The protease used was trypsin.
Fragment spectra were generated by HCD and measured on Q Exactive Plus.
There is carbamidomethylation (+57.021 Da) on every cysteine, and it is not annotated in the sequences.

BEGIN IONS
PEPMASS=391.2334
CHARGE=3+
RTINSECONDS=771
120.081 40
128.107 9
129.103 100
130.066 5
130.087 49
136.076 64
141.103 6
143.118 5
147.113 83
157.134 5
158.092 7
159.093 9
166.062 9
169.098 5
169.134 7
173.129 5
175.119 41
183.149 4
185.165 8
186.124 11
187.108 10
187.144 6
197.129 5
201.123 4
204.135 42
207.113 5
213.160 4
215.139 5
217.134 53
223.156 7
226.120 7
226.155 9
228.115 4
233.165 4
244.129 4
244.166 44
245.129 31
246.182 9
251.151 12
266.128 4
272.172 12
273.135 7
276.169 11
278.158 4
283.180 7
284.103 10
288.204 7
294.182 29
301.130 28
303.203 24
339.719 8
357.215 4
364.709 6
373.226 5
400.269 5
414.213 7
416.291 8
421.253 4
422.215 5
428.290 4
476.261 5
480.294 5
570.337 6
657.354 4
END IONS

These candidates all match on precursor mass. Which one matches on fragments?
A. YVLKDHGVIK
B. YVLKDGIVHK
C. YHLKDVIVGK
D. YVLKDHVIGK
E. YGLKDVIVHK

C: YHLKDVIVGK. The matched b and y ions number 2 for A, 1 for B, 6 for C, 3 for D and 1 for E.

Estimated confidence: confident, 99%
Annotated peaks:
y1-H2O	129.10
y1-NH3	130.09
Imm-Y	136.08
y1	147.11
y2-H2O	186.12
y2-NH3	187.11
y2	204.14
a2	273.14
b2	301.13
y3	303.20
int. LKD	357.22
b3	414.21
y4	416.29